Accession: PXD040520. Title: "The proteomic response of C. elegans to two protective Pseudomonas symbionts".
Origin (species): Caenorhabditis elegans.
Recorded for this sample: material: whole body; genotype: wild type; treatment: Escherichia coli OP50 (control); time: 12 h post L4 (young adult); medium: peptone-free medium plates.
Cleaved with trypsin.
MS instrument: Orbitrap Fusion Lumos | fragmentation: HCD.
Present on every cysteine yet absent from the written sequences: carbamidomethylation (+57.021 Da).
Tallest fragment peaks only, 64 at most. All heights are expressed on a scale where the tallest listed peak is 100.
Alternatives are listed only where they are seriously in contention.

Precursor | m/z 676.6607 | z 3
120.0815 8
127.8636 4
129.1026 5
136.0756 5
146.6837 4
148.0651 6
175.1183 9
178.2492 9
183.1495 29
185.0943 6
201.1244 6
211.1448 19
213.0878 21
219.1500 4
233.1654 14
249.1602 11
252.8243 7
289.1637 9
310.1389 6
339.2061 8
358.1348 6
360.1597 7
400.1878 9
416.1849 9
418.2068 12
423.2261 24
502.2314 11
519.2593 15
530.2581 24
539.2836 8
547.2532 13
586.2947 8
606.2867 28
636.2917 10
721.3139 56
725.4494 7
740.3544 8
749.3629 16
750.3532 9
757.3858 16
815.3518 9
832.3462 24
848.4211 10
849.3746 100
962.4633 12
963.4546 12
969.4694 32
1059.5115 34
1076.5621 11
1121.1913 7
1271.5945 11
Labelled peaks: {"y1+ +R": 175.12, "y2+ +N": 289.16, "y3+ +E": 418.21, "y4+ +T": 519.26, "y5+ +S": 606.29, "y6+ +D": 721.31, "y7+ +Q": 849.37, "y8+ +I": 962.46, "y9+ +P": 1059.51, "y9++": 530.26, "y11+ +PD": 1271.59, "y11++": 636.29, "b4+": 400.19, "b5+ +F": 547.25, "b7+ +PL": 757.39, "b9+ +PD": 969.47, "y4-NH3+": 502.23, "y7-NH3+": 832.35, "y7-H2O++": 416.18, "b7-NH3+": 740.35, "int(PL-CO)": 183.15, "int(PD-CO)": 185.09, "int(PL)": 211.14, "int(PD)": 213.09, "int(PDP)": 310.14, "int(PIQ)": 339.21, "int(DFP)": 360.16, "int(PLPD)": 423.23, "F immonium": 120.08}
Sequence: IGNDFPLPDPIQDSTENR (0.99)
Calculated monoisotopic mass: 2026.9596 Da
Mass error: +0.3 ppm
Share of listed intensity explained: 76%
Protein match: Protein irg-7 (irg-7, A0A131MBU3)
Measured neutral mass: 2026.960 Da
Order taken from the database: I1-D4, P6-L7, P8-D9